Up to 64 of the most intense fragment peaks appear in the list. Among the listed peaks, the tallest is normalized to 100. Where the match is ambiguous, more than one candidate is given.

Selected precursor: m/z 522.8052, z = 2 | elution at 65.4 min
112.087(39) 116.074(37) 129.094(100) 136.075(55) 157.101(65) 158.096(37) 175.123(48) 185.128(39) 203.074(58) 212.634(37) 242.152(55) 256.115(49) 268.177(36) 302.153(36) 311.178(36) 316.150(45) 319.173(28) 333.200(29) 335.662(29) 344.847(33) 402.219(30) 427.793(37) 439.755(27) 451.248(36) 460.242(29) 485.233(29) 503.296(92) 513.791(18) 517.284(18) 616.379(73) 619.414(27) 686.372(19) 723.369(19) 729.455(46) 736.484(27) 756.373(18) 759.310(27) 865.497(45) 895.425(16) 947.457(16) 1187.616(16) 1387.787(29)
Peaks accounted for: y3 at 319.173 | y5 at 503.296 | y6 at 616.379 | y7 at 729.455 | b3 at 316.150 | precursor-H2O^2+ at 513.791 | immonium R-NH3 at 112.087
Candidates:
1. SDLLIAIGSR, high
Molecular formula: C45H81N13O15
Intensity explained: 22%
Organism: Corynebacterium glutamicum
Precursor neutral mass: 1043.596 Da
Order not shown by the fragments: S1-L3, A6-I7, G8-R10

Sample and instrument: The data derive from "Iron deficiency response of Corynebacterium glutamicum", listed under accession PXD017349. Taxonomy: Corynebacterium glutamicum ATCC 13032. Proteolysis was carried out with trypsin. The instrument used was TripleTOF 6600.